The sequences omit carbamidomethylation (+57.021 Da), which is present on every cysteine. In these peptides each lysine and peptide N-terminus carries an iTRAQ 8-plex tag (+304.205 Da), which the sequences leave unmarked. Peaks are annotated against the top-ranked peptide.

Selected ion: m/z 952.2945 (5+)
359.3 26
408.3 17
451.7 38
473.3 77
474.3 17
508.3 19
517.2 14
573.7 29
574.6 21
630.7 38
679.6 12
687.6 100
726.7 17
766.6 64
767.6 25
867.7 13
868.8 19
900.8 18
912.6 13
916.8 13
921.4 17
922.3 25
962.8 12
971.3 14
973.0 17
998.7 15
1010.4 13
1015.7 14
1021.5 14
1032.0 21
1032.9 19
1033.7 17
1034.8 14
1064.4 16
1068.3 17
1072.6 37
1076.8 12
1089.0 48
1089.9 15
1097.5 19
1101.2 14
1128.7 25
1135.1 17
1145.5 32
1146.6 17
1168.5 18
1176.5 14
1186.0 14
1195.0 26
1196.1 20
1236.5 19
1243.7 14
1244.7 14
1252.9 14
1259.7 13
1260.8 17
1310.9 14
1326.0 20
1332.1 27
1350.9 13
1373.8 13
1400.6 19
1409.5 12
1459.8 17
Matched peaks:
687.6 → b9++
473.3 → y4+
766.6 → y7+
1089.0 → b16++
630.7 → b8++
1145.5 → b17++
359.3 → y3+
1195.0 → b18++
767.6 → y7+ isotope
474.3 → y4+ isotope
1064.4 → y20++
1015.7 → b6-H2O+
971.3 → y18++
1243.7 → y11+
1350.9 → b21-H2O++
1259.7 → b8+
867.7 → y8+
1373.8 → b9+
1409.5 → b22++
Peptide: THLYTLILNPDNSFEILVDQSVVNSGNLLNDM[+15.9949]TPPVNPSR
Chance of being right: 90%
Competing matches: n/a
Mods: oxidation on M32
Calculated mass: 4756.4325 Da
Precursor mass error: +0.8 ppm
Explained intensity: 41%
Bond coverage: 12 of 39
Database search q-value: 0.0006
Source protein: Calnexin (Canx, P35565)
Measured neutral mass: 4756.436 Da

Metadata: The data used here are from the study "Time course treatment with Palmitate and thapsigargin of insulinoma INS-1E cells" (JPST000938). The biological material was derived from Rattus rattus. Proteolysis: trypsin. MS/MS on LTQ Orbitrap Velos, fragmentation by CID. MS2 resolution: low (0.5 m/z tolerance).